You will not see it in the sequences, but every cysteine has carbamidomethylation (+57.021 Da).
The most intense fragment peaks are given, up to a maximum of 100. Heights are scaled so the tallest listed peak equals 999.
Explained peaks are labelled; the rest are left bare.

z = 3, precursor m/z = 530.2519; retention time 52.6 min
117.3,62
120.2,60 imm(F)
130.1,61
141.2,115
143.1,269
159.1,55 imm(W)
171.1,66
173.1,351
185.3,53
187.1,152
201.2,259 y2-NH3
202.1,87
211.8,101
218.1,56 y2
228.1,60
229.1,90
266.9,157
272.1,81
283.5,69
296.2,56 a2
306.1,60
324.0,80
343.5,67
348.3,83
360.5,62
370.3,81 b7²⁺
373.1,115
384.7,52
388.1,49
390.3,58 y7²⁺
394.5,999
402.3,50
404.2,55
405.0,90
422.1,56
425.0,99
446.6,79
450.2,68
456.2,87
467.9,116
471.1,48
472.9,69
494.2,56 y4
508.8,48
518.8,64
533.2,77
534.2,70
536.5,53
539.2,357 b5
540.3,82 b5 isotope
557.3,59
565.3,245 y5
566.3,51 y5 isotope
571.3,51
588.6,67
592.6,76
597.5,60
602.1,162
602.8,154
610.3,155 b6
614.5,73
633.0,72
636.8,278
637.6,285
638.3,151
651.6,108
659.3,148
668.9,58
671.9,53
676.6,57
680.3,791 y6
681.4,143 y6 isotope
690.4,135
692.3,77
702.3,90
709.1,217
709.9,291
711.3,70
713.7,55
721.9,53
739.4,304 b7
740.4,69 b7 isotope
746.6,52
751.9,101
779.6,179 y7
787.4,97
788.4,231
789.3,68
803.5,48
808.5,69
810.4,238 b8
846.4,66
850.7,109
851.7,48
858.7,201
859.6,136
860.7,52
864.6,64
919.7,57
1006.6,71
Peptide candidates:
- HWSGAAEAVDAFEAK | high, 99%
Molecular formula: C71H101N19O23; Theoretical neutral mass: 1587.7318 Da; Share of listed intensity explained: 27%; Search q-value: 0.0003; Source protein: Phenylalanine--tRNA ligase beta subunit (pheT, A0AAX3WMI9); Taxon: Methylorubrum extorquens; Order not shown by the fragments: H1-A5, F12-E13, A14-K15

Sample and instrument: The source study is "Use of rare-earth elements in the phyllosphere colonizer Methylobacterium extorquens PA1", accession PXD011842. The analysed material came from Methylorubrum extorquens PA1. The digestion used trypsin. Note that the data were acquired on Orbitrap Fusion with HCD fragmentation. Low-resolution MS/MS; allow 0.5 m/z on fragment masses.